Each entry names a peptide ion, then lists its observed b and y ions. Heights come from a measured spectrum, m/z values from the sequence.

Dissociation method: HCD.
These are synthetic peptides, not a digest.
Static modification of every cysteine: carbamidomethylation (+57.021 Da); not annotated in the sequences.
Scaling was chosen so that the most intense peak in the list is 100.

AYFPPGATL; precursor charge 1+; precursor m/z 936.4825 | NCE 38
<pre>
• 555.314	100 = y6+
• 458.261	55 = y5+
• 235.108	21 = b2+
• 233.150	8 = y2+
</pre>

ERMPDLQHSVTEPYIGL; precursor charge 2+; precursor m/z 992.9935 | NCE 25
<pre>
• 842.393	100 = b14++
• 898.935	80 = b15++
• 1423.663	67 = b12+
• 562.324	65 = y5+
• 712.335	50 = b12++
• 927.446	26 = b16++
• 760.862	25 = b13++
• 1193.573	22 = b10+
• 1007.473	19 = b8+
• 870.414	18 = b7+
• 629.271	16 = b5+
• 1294.621	11 = b11+
• 647.814	10 = b11++
• 1115.573	9 = y10+
• 1094.505	8 = b9+
• 302.207	8 = y3+
• 417.191	6 = b3+
• 742.355	6 = b6+
• 928.472	5 = y16++
• 597.290	5 = b10++
• 691.366	5 = y6+
• 792.414	4 = y7+
• 286.151	4 = b2+
• 1356.716	4 = y12+
• 1683.780	3 = b14+
• 547.756	3 = b9++
• 891.482	3 = y8+
• 978.514	3 = y9+
• 1568.796	3 = y14+
• 504.240	2 = b8++
• 189.123	2 = y2+
• 132.102	1 = y1+
</pre>

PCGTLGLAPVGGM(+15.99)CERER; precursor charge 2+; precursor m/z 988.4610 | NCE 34
<pre>
• 175.119	100 = y1+
• 416.160	82 = b4+
• 258.091	78 = b2+
• 586.265	41 = b6+
• 460.263	40 = y3+
• 1206.535	39 = y10+
• 315.112	38 = b3+
• 529.244	34 = b5+
• 770.387	32 = b8+
</pre>

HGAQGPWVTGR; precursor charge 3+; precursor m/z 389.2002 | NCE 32
<pre>
• 451.205	100 = b5+
• 432.257	88 = y4+
• 333.188	75 = y3+
• 618.336	48 = y5+
• 175.119	26 = y1+
• 734.337	18 = b7+
• 195.088	18 = b2+
• 394.183	15 = b4+
• 232.140	14 = y2+
• 266.125	13 = b3+
• 197.595	6 = b4++
• 548.258	5 = b6+
• 715.389	4 = y6+
• 226.106	3 = b5++
• 358.198	1 = y6++
• 216.632	1 = y4++
</pre>

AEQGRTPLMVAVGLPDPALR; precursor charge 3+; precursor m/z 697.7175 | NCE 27
<pre>
• 668.373	100 = y6+
• 838.478	72 = y8+
• 542.284	59 = b10++
• 577.803	55 = b11++
• 456.293	53 = y4+
• 492.750	24 = b9++
• 655.848	23 = b13++
• 937.547	22 = y9+
• 984.493	21 = b9+
• 1154.599	16 = b11+
• 781.457	13 = y7+
• 1008.584	13 = y10+
• 334.690	12 = y6++
• 627.337	11 = b12++
• 853.453	10 = b8+
• 1083.562	8 = b10+
• 1310.688	6 = b13+
• 1423.773	5 = b14+
• 175.119	4 = y1+
• 391.232	4 = y7++
• 427.230	4 = b8++
• 712.390	3 = b14++
• 1010.554	3 = y19++
• 201.087	3 = b2+
• 643.316	2 = b6+
• 1107.652	2 = y11+
• 288.203	2 = y2+
• 469.277	2 = y9++
• 571.320	2 = y5+
• 1253.667	1 = b12+
• 1238.693	1 = y12+
• 882.003	1 = y17++
</pre>

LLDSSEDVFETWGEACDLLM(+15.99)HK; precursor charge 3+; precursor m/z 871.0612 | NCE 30
<pre>
• 1189.534	100 = y10+
• 227.175	94 = b2+
• 1003.470	60 = y8+
• 342.202	47 = b3+
• 1375.613	39 = y11+
• 772.402	39 = y6+
• 932.433	37 = y7+
• 544.291	34 = y4+
• 1135.491	31 = y19++
• 1135.515	31 = b10+
• 1476.661	18 = y12+
• 876.890	18 = y14++
• 1193.004	17 = y20++
• 147.113	14 = y1+
• 926.424	14 = y15++
• 431.207	13 = y3+
• 284.172	10 = y2+
• 657.375	9 = y5+
</pre>

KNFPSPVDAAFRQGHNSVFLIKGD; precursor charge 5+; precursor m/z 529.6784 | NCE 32
<pre>
• 390.214	100 = b3+
• 319.161	72 = y3+
• 574.298	64 = b5+
• 691.029	34 = y19+++
• 692.398	33 = y6+
• 432.245	29 = y4+
• 625.655	27 = y17+++
• 545.329	19 = y5+
• 937.979	18 = y17++
• 134.045	17 = y1+
• 658.678	15 = y18+++
• 589.629	13 = b16+++
• 487.266	13 = b4+
• 880.466	10 = y16++
• 191.066	10 = y2+
• 844.947	9 = y15++
• 287.653	9 = b5++
• 587.313	8 = y16+++
• 987.513	8 = y18++
• 618.640	7 = b17+++
• 809.428	6 = y14++
• 878.498	6 = y8+
• 593.814	6 = y11++
• 244.137	5 = b4++
• 243.145	5 = b2+
• 346.703	4 = y6++
</pre>

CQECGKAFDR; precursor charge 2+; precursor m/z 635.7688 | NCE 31
<pre>
• 982.441	100 = y8+
• 853.398	67 = y7+
• 508.251	54 = y4+
• 289.096	51 = b2+
• 693.368	48 = y6+
• 175.119	44 = y1+
• 418.139	35 = b3+
• 437.214	25 = y3+
• 1096.419	15 = b9+
• 555.753	10 = y9++
• 290.146	9 = y2+
• 491.724	8 = y8++
• 427.203	8 = y7++
• 834.323	4 = b7+
• 763.286	3 = b6+
• 578.170	3 = b4+
• 1110.500	3 = y9+
</pre>

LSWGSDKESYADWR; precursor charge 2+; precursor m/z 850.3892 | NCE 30
<pre>
• 361.198	100 = y2+
• 750.331	42 = y12++
• 793.847	28 = y13++
• 1339.580	26 = b12+
• 797.358	19 = y6+
• 1313.576	18 = y11+
• 926.400	17 = y7+
• 1054.495	17 = y8+
• 657.291	12 = y11++
• 1169.522	9 = y9+
• 1256.554	8 = y10+
• 175.119	4 = y1+
• 628.781	4 = y10++
• 903.421	3 = b8+
• 646.283	2 = b6+
</pre>

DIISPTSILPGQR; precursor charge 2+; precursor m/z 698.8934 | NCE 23
<pre>
• 968.552	100 = y9+
• 1055.584	67 = y10+
• 484.780	67 = y9++
• 457.252	65 = y4+
• 429.234	48 = b4+
• 528.296	44 = y10++
• 229.118	40 = b2+
• 342.202	38 = b3+
• 570.336	29 = y5+
• 584.838	24 = y11++
• 940.535	18 = b9+
• 827.451	13 = b8+
• 1168.668	12 = y11+
• 683.420	8 = y6+
• 770.452	8 = y7+
• 871.500	7 = y8+
• 714.367	5 = b7+
• 175.119	4 = y1+
• 1037.588	2 = b10+
• 360.199	2 = y3+
• 627.335	1 = b6+
• 526.287	1 = b5+
• 436.253	1 = y8++
</pre>